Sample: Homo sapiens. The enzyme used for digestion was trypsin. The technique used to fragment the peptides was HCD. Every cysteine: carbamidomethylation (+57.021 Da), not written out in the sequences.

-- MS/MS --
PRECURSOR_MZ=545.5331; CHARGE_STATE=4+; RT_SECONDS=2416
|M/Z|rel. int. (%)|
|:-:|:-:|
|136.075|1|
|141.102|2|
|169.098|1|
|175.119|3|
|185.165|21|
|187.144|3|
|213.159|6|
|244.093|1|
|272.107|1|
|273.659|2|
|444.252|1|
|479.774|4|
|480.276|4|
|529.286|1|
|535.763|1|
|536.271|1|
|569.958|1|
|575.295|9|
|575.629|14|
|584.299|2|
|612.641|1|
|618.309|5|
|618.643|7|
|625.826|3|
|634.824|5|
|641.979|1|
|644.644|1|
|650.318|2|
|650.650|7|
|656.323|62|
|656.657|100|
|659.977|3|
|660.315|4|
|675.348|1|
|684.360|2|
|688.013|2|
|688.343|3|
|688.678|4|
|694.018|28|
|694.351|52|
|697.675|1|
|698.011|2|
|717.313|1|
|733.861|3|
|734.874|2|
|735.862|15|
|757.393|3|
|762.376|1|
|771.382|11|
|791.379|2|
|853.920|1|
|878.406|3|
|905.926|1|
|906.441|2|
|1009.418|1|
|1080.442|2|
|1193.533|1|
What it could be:
1) VLNETRSQ(deam)YEALVETNRR | medium, 75%
2) VLN(deam)ETRSQYEALVETNRR | very low, 20%
Precursor neutral mass: 2178.103 Da
Identified fragments for the first candidate:
mz,ion
175.119,y1
273.659,y4 2+
675.348,y5
444.252,y7 2+
479.774,y8 2+
625.826,y10 2+
733.861,y12 2+
575.295,y14 3+
618.309,y15 3+
656.323,y16 3+
694.018,y17 3+
213.159,b2
529.286,y4-NH3
757.393,y6-NH3
853.920,y14-NH3 2+
694.351,b12-H2O 2+
185.165,a2
244.093,int(NE)
136.075,immonium Y
480.276,y8 2+ iso1
575.629,y14 3+ iso1
618.643,y15 3+ iso1
656.657,y16 3+ iso1